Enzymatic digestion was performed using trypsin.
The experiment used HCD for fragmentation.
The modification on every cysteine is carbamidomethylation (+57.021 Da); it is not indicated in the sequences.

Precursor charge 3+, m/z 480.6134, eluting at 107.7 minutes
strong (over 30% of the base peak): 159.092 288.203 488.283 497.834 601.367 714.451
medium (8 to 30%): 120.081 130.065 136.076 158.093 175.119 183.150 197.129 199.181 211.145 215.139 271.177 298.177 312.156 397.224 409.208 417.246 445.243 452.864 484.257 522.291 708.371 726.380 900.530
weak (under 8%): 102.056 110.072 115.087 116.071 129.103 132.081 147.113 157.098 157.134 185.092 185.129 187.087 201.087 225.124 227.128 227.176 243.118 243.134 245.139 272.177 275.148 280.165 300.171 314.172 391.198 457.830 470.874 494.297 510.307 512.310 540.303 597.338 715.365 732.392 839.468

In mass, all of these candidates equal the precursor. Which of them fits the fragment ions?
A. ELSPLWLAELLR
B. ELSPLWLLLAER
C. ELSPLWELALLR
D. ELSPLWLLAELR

Option D. Count the b and y ions that match: 9 for A, 9 for B, 7 for C and 11 for D.

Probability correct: 0.99
Explained peaks: 102.056 (a1); 157.098 (int(SP-CO)); 157.134 (int(LA-CO)); 158.093 (y1-NH3); 159.092 (immonium W); 175.119 (y1); 183.150 (int(PL-CO)); 185.092 (int(SP)); 185.129 (int(LA)); 199.181 (int(LL-CO)); 201.087 (int(AE)); 211.145 (int(PL)); 215.139 (a2); 225.124 (b2-H2O); 227.176 (int(LL)); 243.134 (b2); 271.177 (y2-NH3); 272.177 (int(LW-CO)); 280.165 (int(LSP-H2O)); 288.203 (y2); 298.177 (int(LSP)); 300.171 (int(LW)); 312.156 (b3-H2O); 314.172 (int(LAE)); 397.224 (int(PLW)); 409.208 (b4-H2O); 417.246 (y3); 484.257 (int(SPLW)); 488.283 (y4); 510.307 (int(PLWL)); 512.310 (a5); 522.291 (b5-H2O); 540.303 (b5); 601.367 (y5); 708.371 (b6-H2O); 714.451 (y6); 726.380 (b6); 839.468 (b7); 900.530 (y7)